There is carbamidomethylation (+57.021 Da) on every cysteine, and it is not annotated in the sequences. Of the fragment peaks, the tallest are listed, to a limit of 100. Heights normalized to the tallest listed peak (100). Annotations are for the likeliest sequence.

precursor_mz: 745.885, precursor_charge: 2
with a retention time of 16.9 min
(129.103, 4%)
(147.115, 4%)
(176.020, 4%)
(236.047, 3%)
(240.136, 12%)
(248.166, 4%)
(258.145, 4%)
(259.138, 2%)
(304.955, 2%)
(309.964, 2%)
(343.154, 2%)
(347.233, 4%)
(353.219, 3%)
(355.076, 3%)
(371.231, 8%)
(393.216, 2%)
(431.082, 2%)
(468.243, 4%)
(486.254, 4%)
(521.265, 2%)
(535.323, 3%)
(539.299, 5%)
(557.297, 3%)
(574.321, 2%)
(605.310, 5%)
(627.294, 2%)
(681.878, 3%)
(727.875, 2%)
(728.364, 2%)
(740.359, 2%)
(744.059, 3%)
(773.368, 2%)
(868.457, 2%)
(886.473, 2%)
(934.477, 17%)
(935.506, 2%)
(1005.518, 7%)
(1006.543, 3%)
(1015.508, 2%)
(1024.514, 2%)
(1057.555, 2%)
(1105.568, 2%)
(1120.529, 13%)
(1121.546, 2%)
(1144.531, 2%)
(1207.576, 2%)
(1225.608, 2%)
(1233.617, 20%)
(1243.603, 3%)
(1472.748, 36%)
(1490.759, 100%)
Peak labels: y1 147.115, y3 347.233, y5 605.310, y8 934.477, y9 1005.518, y10 1120.529, y11 1233.617, b2 258.145, b3 371.231, b4 486.254, b5 557.297, b7 773.368, b9 1015.508, b10 1144.531, b11 1243.603, y1-H2O 129.103, b2-H2O 240.136, b3-H2O 353.219, b4-H2O 468.243, b6-NH3 627.294, b8-H2O 868.457, b11-H2O 1225.608, parent 1490.759
Plausible peptides:
1) EKLDASEIEEVTK, probability 99%
Modifications: none; Elemental formula: C63H107N15O26; Intensity explained: 70%; Cleavages seen: 10 of 12; Order taken from the database: E1-K2, S6-E7

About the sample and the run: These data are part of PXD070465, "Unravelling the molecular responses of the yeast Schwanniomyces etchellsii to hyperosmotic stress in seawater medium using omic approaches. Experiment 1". Experimental condition: organism: Schwanniomyces etchellsii; strain: CECT 11406; material: yeast cells. Protease used: trypsin. MS/MS acquired on TripleTOF 6600+.